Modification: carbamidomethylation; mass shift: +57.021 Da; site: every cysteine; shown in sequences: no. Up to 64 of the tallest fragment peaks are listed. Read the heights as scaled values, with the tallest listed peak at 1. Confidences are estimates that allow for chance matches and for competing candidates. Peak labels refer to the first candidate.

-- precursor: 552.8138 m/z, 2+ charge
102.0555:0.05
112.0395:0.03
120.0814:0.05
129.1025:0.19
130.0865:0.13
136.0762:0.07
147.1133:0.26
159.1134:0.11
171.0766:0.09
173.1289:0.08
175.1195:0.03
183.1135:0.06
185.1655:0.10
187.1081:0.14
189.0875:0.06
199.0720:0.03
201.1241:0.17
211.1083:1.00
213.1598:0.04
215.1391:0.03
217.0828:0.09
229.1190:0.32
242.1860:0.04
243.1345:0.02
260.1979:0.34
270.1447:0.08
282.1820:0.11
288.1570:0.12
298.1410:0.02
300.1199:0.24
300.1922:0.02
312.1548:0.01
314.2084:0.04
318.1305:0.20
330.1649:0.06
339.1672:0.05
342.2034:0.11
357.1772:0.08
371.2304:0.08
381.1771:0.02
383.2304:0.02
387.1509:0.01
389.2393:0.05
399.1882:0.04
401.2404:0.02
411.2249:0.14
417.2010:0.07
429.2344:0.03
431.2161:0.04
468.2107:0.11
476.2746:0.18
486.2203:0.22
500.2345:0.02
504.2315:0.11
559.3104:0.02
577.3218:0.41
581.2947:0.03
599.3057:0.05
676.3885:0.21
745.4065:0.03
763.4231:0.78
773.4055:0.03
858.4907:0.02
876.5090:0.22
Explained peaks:
m/z 147.1133: y1 +K
m/z 260.1979: y2 +I
m/z 389.2393: y3 +E
m/z 476.2746: y4 +S
m/z 577.3218: y5 +T
m/z 676.3885: y6 +V
m/z 763.4231: y7 +S
m/z 876.5090: y8 +L
m/z 229.1190: b2 +[+42.0106]-SV
m/z 342.2034: b3 +L
m/z 429.2344: b4 +S
m/z 129.1025: y1-H2O
m/z 130.0865: y1-NH3
m/z 242.1860: y2-H2O
m/z 371.2304: y3-H2O
m/z 559.3104: y5-H2O
m/z 745.4065: y7-H2O
m/z 858.4907: y8-H2O
m/z 211.1083: b2-H2O
m/z 411.2249: b4-H2O
m/z 102.0555: a1
m/z 201.1241: a2
m/z 314.2084: a3
m/z 401.2404: a4
m/z 159.1134: int. SV-CO
m/z 171.0766: int. TS-H2O
m/z 185.1655: int. VL-CO
m/z 187.1081: int. SV
m/z 189.0875: int. TS
m/z 199.0720: int. SE-H2O
m/z 213.1598: int. VL
m/z 215.1391: int. EI-CO
m/z 217.0828: int. SE
m/z 243.1345: int. EI
m/z 270.1447: int. SVT-H2O
m/z 282.1820: int. VLS-H2O
m/z 288.1570: int. SVT
m/z 300.1199: int. TSE-H2O
m/z 300.1922: int. VLS
m/z 312.1548: int. SEI-H2O
m/z 318.1305: int. TSE
m/z 330.1649: int. SEI
m/z 417.2010: int. VTSE
m/z 431.2161: int. TSEI
Assignment: [+42.0106]-SVLSVTSEIK (secure)
Modified residues: acetylation on the N-terminus
Calculated monoisotopic mass: 1103.6074 Da
Precursor error: +5.1 ppm
Intensity explained: 85%
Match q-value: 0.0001
Protein match: Arginine deiminase (arcA, A0AA87TEY8)
Position in protein: 2-11

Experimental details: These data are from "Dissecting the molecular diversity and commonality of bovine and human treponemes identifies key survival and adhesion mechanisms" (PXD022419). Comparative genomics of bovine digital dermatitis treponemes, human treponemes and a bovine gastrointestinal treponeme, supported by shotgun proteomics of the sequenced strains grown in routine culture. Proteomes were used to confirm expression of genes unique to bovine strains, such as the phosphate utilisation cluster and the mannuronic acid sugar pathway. Peptides were produced with trypsin as the protease. Instrument: Q Exactive.